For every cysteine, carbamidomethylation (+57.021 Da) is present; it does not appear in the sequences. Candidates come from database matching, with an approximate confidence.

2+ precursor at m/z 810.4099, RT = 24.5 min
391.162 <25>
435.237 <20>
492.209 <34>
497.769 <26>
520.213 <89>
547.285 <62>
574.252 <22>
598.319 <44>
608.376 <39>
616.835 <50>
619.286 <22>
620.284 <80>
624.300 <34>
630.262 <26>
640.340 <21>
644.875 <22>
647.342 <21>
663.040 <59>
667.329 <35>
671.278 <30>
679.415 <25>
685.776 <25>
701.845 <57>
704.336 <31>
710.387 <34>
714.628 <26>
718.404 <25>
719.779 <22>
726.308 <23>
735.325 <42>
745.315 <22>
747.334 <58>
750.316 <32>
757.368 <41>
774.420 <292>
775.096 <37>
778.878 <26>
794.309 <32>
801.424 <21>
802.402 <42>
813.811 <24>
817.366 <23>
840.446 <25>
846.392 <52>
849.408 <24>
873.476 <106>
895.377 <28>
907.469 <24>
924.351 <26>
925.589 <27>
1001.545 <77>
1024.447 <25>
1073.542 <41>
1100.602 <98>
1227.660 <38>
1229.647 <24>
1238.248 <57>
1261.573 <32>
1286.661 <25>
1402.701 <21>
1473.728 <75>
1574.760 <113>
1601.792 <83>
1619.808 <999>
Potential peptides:
1) FADGEVQVQVGESVR: 0.99
Modified residues: none
Elemental formula: C69H110N20O25
Calculated monoisotopic mass: 1618.7951 Da
Mass error: +6.3 ppm
Matched intensity: 53%
Order not fixed by the main ion series: F1-D3, Q9-V10, G11-R15
Ion assignments:
391.162 <25> [b4]
435.237 <20> [?]
492.209 <34> [a5]
497.769 <26> [?]
520.213 <89> [b5]
547.285 <62> [y5]
574.252 <22> [?]
598.319 <44> [?]
608.376 <39> [?]
616.835 <50> [?]
619.286 <22> [?]
620.284 <80> [?]
624.300 <34> [?]
630.262 <26> [?]
640.340 <21> [?]
644.875 <22> [?]
647.342 <21> [?]
663.040 <59> [?]
667.329 <35> [?]
671.278 <30> [?]
679.415 <25> [?]
685.776 <25> [?]
701.845 <57> [?]
704.336 <31> [?]
710.387 <34> [?]
714.628 <26> [?]
718.404 <25> [?]
719.779 <22> [?]
726.308 <23> [?]
735.325 <42> [?]
745.315 <22> [?]
747.334 <58> [b7]
750.316 <32> [?]
757.368 <41> [?]
774.420 <292> [y7]
775.096 <37> [?]
778.878 <26> [?]
794.309 <32> [?]
801.424 <21> [?]
802.402 <42> [?]
813.811 <24> [?]
817.366 <23> [?]
840.446 <25> [?]
846.392 <52> [b8]
849.408 <24> [?]
873.476 <106> [y8]
895.377 <28> [?]
907.469 <24> [?]
924.351 <26> [?]
925.589 <27> [?]
1001.545 <77> [y9]
1024.447 <25> [?]
1073.542 <41> [b10]
1100.602 <98> [y10]
1227.660 <38> [?]
1229.647 <24> [y11]
1238.248 <57> [?]
1261.573 <32> [?]
1286.661 <25> [y12]
1402.701 <21> [?]
1473.728 <75> [?]
1574.760 <113> [?]
1601.792 <83> [?]
1619.808 <999> [precursor]

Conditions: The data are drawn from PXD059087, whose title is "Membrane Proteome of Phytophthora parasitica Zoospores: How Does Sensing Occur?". Species: Phytophthora nicotianae. The peptides result from digestion with trypsin. Run on timsTOF Pro.